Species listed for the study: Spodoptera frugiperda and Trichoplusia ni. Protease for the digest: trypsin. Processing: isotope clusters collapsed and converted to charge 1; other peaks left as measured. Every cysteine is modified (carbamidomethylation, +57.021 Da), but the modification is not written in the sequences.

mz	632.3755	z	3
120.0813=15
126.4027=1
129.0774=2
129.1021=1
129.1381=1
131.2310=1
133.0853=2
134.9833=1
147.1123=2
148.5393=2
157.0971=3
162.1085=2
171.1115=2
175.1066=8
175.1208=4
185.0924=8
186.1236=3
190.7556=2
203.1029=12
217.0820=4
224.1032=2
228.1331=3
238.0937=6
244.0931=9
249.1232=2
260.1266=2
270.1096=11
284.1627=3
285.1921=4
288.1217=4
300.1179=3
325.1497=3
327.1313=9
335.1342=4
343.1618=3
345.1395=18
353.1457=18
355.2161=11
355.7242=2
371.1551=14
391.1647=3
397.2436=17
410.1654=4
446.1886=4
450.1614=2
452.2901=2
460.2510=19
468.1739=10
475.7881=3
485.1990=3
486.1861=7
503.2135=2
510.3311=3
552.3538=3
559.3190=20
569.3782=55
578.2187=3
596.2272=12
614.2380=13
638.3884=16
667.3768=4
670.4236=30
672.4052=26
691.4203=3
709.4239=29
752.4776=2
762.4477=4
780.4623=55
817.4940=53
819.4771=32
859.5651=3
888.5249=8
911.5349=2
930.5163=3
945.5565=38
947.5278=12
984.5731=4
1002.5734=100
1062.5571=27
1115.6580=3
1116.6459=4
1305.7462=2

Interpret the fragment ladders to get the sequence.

Neutral precursor mass: 1894.105 Da, from m/z 632.3755 at charge 3+.

y series (read from the C-terminus; start 19.018, water plus a proton):
y1 175.1208: +156.1030 = R
y ion 569.3782: +394.2574 = a stretch of undetermined residues
y ion 670.4236: +101.0454 = T
y ion 817.4940: +147.0704 = F
y ion 888.5249: +71.0309 = A
y ion 945.5565: +57.0316 = G
y ion 1002.5734: +57.0169 = G
y ion 1115.6580: +113.0846 = L/I
Subtracting the last y ion from MH+: 779.45 = a stretch of undetermined residues

b ions: N-terminus first, starting mass one proton (1.007):
b2 185.0924: +184.0851 = perhaps P + S (order unknown)
b3 284.1627: +99.0703 = V
b4 397.2436: +113.0809 = L/I
b5 510.3311: +113.0875 = L/I
b ion 638.3884: +128.0573 = perhaps Q, or A + G (order unknown)
b ion 709.4239: +71.0355 = A
b ion 780.4623: +71.0384 = A

Sequence with mass gaps: (184.0851 Da)VLL(128.0573 Da)AALGGAFT(394.2574 Da)R. L = Leu or Ile.

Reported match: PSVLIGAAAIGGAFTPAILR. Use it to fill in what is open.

184.0851 Da is PS, whose residues add up to 184.085.
128.0573 Da is GA, whose residues add up to 128.059.
394.2574 Da is PAIL, whose residues add up to 394.258.
Total: 1894.104 Da calculated, 1894.105 Da from the precursor.

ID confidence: very high
Identified fragments: 1002.5734 (y10+), 569.3782 (y5+), 780.4623 (b9+), 817.4940 (y7+), 945.5565 (y9+), 670.4236 (y6+), 709.4239 (b8+), 397.2436 (b4+), 638.3884 (b7+), 120.0813 (imm F), 888.5249 (y8+), 185.0924 (b2+), 762.4477 (b9-H2O+), 984.5731 (y10-H2O+), 285.1921 (y5++), 175.1208 (y1+), 510.3311 (b5+), 1115.6580 (y11+), 157.0971 (a2+), 552.3538 (y5-NH3+), 284.1627 (b3+), 691.4203 (b8-H2O+), 228.1331 (IGG internal), 249.1232 (FT internal), 171.1115 (IG internal)